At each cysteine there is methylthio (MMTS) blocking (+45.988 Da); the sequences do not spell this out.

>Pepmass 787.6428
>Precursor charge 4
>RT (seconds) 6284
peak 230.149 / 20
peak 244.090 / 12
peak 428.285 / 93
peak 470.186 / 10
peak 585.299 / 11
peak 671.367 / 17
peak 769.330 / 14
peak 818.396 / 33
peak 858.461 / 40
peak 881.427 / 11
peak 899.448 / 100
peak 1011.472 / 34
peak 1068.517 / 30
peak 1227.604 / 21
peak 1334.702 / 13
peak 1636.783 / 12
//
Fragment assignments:
428.285	y4
671.367	y6
1227.604	y12
818.396	y16++
1068.517	y21++
230.149	b2
899.448	b8
769.330	b7-NH3
881.427	b8-H2O
244.090	int EN
470.186	int PEEN
Proposed peptide: TKSPEENIINGSEIGVDHGEAAEVNEPLAK
Conf.: 60%
Precursor neutral mass: 3146.542 Da

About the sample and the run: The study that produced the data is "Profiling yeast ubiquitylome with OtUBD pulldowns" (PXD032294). Sample from Saccharomyces cerevisiae. Sample conditions: material: whole cell lysate, affinity pulldown eluate; medium: YPD; time: mid-exponential phase. Cleavage enzyme: trypsin. Acquired on Q Exactive.